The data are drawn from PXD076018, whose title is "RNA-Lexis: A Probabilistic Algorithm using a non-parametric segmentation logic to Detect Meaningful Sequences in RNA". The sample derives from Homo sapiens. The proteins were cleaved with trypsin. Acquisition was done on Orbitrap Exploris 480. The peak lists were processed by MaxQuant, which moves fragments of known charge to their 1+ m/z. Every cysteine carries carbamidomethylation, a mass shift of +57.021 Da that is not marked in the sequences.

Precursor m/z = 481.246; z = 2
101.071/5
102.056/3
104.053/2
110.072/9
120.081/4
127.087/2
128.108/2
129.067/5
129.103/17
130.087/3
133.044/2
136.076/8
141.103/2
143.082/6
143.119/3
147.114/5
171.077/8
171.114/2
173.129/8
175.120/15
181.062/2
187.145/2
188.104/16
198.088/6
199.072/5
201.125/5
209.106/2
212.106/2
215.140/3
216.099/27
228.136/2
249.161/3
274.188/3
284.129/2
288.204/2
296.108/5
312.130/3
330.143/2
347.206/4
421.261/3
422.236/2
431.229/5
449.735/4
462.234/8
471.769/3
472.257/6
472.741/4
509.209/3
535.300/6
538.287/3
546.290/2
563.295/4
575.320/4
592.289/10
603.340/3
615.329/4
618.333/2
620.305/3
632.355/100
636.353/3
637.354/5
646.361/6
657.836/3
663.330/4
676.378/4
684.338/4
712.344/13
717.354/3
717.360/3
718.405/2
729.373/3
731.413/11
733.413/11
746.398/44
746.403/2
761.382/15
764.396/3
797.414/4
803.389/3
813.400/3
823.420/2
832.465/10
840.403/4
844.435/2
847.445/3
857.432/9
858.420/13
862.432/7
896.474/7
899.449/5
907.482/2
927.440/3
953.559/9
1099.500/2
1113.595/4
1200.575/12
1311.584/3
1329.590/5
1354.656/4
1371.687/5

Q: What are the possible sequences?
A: NTNPNFVR (0.99)

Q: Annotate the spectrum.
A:
632.36: y5
746.40: y6
216.10: b2
188.10: a2
175.12: y1
198.09: b2-18
535.30: y4
199.07: b2-17
615.33: y5-17
120.08: immonium F
847.45: y7
729.37: y6-17
421.26: y3
312.13: b3-18
274.19: y2
330.14: b3

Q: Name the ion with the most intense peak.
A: Peak at m/z 632.355, assigned y5: the last 5 residues (PNFVR), charge 1+.

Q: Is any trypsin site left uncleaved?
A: Zero missed sites.

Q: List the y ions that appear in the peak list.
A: y1, y2, y3, y4, y5, y6 and y7.